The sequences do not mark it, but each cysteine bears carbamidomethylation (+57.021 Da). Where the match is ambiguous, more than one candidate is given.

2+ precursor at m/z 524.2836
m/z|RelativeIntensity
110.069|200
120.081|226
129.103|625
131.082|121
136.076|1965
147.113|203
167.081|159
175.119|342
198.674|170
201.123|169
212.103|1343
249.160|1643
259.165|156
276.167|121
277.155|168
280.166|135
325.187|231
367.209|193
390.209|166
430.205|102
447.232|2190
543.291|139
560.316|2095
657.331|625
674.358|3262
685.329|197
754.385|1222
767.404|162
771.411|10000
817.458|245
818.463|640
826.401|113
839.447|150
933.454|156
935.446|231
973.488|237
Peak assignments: y1 +R at 175.119; y2 +T at 276.167; y3 +N at 390.209; y4 +G at 447.232; y5 +I at 560.316; y6 +N at 674.358; y7 +P at 771.411; b2 +LY at 277.155; y4-NH3 at 430.205; y5-NH3 at 543.291; y6-NH3 at 657.331; b7-H2O at 754.385; a2 at 249.160; internal PN at 212.103; internal PNI at 325.187; imm. Y at 136.076
Match: LYPNIGNTR [0.99]
Modifications: none
Molecular formula: C46H74N14O14
Theoretical neutral mass: 1046.5509 Da
Matched intensity: 85%
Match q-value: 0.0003
Measured neutral mass: 1046.553 Da
Order taken from the database: L1-Y2

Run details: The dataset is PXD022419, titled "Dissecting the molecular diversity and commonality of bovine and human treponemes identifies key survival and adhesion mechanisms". Conditions of this sample: organism: Treponema phagedenis; material: cell pellet. Protein cleavage by trypsin. Spectra from Q Exactive.